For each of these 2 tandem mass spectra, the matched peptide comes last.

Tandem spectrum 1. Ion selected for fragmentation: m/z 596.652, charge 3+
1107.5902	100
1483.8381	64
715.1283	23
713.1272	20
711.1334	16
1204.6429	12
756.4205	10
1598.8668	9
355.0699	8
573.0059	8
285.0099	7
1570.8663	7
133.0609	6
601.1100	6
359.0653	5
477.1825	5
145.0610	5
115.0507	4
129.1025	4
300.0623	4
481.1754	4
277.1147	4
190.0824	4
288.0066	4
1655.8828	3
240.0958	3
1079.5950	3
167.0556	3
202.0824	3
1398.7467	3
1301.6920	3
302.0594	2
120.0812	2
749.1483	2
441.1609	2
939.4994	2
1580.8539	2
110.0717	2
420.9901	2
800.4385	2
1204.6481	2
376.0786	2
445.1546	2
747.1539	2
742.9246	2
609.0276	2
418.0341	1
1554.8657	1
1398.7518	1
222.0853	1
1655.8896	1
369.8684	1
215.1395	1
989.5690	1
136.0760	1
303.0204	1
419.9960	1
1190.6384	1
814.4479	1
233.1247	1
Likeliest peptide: REEAPSLRPAPPPISGGG
Estimated confidence: 90%
Explained peaks: 1107.5902 b10; 1204.6429 b11; 756.4205 b14++; 1598.8668 b15; 1570.8663 a15; 133.0609 y2; 115.0507 y2-H2O; 277.1147 y4; 190.0824 y3; 1079.5950 a10; 202.0824 internal SGG; 1398.7467 b13; 1301.6920 b12; 939.4994 b8; 1580.8539 b15-H2O; 1655.8896 b16

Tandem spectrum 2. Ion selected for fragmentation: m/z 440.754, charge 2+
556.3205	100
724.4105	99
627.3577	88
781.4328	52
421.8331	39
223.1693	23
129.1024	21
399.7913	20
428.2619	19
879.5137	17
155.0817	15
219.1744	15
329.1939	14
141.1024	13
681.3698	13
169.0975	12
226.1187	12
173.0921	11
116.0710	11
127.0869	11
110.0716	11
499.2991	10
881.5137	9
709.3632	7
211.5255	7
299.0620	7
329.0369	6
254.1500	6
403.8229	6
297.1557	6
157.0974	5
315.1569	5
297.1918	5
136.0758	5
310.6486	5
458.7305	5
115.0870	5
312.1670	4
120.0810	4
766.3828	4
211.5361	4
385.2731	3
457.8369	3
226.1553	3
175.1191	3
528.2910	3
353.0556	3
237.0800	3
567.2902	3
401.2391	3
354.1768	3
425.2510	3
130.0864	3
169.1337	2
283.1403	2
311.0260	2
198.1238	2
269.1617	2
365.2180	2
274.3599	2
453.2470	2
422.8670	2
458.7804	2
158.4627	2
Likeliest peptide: VGPAGAVGPR
Estimated confidence: 99%
Explained peaks: 556.3205 y6; 724.4105 y8; 627.3577 y7; 781.4328 y9; 129.1024 a2; 428.2619 y4; 155.0817 internal GP; 329.1939 y3; 141.1024 internal PA-CO; 169.0975 internal PA; 226.1187 internal GPA; 127.0869 internal GP-CO; 499.2991 y5; 254.1500 b3; 297.1557 internal PAGA; 157.0974 b2; 312.1670 y3-NH3; 226.1553 a3; 175.1191 y1; 425.2510 a6; 283.1403 internal GPAG; 453.2470 b6

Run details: Origin (species): Homo sapiens. The study characterizes the low molecular weight peptidome of human wound fluids (sterile acute drainage fluid after mastectomy, and dressing fluid from non-infected and infected facial skin graft wounds) to find biomarkers and antimicrobial peptides. Sample conditions: material: wound fluid; method: Q Exactive HF-X, label free, data-dependent acquisition. The peptides were measured without protease digestion.